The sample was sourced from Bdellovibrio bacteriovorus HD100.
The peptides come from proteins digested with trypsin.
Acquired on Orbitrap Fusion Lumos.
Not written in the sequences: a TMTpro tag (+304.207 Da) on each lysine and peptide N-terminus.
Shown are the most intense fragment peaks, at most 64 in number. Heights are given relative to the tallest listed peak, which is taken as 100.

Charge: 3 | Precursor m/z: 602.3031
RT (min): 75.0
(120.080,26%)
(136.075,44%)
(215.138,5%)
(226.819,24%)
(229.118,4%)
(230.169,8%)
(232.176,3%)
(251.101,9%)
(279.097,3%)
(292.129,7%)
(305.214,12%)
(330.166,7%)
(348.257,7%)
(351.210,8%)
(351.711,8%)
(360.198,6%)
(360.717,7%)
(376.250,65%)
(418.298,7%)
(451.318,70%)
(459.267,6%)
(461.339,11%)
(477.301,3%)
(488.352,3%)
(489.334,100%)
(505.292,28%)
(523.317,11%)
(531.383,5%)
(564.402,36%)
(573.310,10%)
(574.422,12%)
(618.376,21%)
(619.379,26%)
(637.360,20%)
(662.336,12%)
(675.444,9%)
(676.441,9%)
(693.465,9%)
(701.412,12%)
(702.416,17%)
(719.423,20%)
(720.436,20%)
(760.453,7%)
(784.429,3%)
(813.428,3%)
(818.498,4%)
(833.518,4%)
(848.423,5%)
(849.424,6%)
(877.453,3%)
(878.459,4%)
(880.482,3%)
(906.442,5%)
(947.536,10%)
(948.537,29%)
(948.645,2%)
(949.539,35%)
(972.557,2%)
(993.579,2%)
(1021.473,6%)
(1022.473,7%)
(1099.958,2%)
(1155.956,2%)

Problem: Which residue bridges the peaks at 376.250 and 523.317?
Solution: The peaks are 147.067 apart, matching phenylalanine (F) with residue mass 147.068.

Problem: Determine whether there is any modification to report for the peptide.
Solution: No reportable modification.

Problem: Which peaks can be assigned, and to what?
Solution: 360.198 = y3 +ANR, 459.267 = y4 +V, 573.310 = y5 +N, 849.424 = y7 +EF, 906.442 = y8 +G, 1021.473 = y9 +D, 376.250 = b1 +A, 523.317 = b2 +F, 637.360 = b3 +N, 784.429 = b4 +F, 348.257 = a1, 120.080 = Imm-F, 305.214 = intact tag, 1022.473 = y9 13C

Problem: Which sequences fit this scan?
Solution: AFNFDGEFNVANR
Certainty: 0.99

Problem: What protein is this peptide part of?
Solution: Serine protein kinase (prkA, Q6MR70), residues 286 to 298.

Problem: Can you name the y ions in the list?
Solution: y3, y4, y5, y7, y8 and y9.

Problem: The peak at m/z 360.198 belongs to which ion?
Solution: m/z: 360.198 | Ion: y3 | Description: the last 3 residues (ANR), charge 1+

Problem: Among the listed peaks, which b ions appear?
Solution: b1, b2, b3 and b4.